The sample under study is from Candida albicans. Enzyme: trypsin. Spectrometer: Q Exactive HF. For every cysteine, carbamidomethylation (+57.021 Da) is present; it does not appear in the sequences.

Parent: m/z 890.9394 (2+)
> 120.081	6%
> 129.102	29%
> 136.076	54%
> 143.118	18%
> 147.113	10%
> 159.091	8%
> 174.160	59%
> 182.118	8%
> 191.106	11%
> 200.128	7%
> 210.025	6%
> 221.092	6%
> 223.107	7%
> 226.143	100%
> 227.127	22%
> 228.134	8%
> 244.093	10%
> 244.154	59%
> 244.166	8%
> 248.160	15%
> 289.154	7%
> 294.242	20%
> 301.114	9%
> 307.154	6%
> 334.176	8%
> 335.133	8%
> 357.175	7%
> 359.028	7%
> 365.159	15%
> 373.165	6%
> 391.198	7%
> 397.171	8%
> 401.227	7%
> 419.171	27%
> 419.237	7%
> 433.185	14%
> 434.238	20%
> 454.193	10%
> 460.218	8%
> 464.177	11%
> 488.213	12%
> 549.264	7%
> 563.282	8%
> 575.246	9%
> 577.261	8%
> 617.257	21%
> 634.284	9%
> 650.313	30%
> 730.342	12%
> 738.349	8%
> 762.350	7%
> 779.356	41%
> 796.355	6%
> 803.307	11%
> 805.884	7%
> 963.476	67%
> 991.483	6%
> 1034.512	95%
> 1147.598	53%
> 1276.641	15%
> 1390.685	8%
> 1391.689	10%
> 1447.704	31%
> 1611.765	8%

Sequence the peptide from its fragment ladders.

The 2+ precursor ion, m/z 890.9394, has neutral mass 1779.864 Da.

y ladder from the C-terminus, baseline water + proton = 19.018:
y1 147.113: +128.095 = K
y2 248.160: +101.047 = T
y3 434.238: +186.078 = W
y4 563.282: +129.044 = E
y5 650.313: +87.031 = S
y6 779.356: +129.043 = E
y8 963.476: +184.120 = possibly A + L/I (order not shown)
y9 1034.512: +71.036 = A
y10 1147.598: +113.086 = L/I
y11 1276.641: +129.043 = E
y12 1390.685: +114.044 = N
y13 1447.704: +57.019 = G
End of the y ladder to MH+: 333.17 = possibly F + W (order not shown)

b ladder as read from the N-terminus, with a proton (1.007) as the base:
b? 334.176: +333.169 = an unresolved gap
b? 391.198: +57.022 = G
b? 634.284: +243.086 = possibly D + Q, or E + N, or G + W (order not shown)

So far the sequence reads <333.169>GNELA<184.120>ESEWTK, with masses in place of the unread parts. I and L are not distinguished.

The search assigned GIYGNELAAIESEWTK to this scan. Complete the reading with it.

333.169 = GIY (calculated 333.169)
184.120 = AI (calculated 184.121)
Peptide mass: 1779.868 Da (calculated).

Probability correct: 0.99
Assigned peaks:
y_1-H2O: 129.10
imm Y: 136.08
a_2: 143.12
y_1: 147.11
imm W: 159.09
int(YG): 221.09
int(NE): 244.09
y_2: 248.16
int(GNE): 301.11
b_3: 334.18
int(YGN): 335.13
int(NEL): 357.18
b_4: 391.20
y_3: 434.24
int(YGNE): 464.18
b_5-NH3: 488.21
y_4: 563.28
b_6-NH3: 617.26
b_6: 634.28
y_5: 650.31
b_7-NH3: 730.34
y_6: 779.36
y_14++: 805.88
y_8: 963.48
y_9: 1034.51
y_10: 1147.60
y_11: 1276.64
y_12: 1390.69
y_12 iso1: 1391.69
y_13: 1447.70